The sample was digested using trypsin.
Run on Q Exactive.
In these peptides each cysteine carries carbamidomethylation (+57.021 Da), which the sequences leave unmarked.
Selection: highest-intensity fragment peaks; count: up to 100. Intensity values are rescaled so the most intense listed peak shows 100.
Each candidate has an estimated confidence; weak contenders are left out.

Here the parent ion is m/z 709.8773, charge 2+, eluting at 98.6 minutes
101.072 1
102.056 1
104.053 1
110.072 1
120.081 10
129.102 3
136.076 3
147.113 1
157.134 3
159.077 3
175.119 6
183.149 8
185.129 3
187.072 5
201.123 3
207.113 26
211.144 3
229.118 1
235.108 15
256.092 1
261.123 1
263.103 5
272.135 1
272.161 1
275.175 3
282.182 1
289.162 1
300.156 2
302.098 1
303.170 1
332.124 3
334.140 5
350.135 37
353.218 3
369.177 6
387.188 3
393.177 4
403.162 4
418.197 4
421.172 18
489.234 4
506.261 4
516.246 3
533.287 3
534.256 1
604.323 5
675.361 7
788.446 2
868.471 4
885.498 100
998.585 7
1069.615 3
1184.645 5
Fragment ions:
* 175.119 = y1 +R
* 289.162 = y2 +N
* 533.287 = y4 +LM
* 604.323 = y5 +A
* 675.361 = y6 +A
* 788.446 = y7 +L
* 885.498 = y8 +P
* 998.585 = y9 +L
* 1069.615 = y10 +A
* 1184.645 = y11 +D
* 235.108 = b2 +SF
* 350.135 = b3 +D
* 421.172 = b4 +A
* 534.256 = b5 +L
* 272.135 = y2-NH3
* 332.124 = b3-H2O
* 403.162 = b4-H2O
* 516.246 = b5-H2O
* 207.113 = a2
* 393.177 = a4
* 506.261 = a5
* 157.134 = internal AL-CO
* 159.077 = internal DA-CO
* 183.149 = internal LP-CO
* 185.129 = internal AL
* 187.072 = internal DA
* 211.144 = internal LP
* 263.103 = internal FD
* 282.182 = internal ALP
* 300.156 = internal DAL
* 334.140 = internal FDA
* 353.218 = internal PLAA
* 104.053 = imm. M
* 120.081 = imm. F
Call: SFDALPLAALMNR
ID confidence: very high, 99%
Modified residues: none | Calculated monoisotopic mass: 1417.7388 Da | Cleavages seen: 10 of 12 | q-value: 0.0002 | Observed mass: 1417.740 Da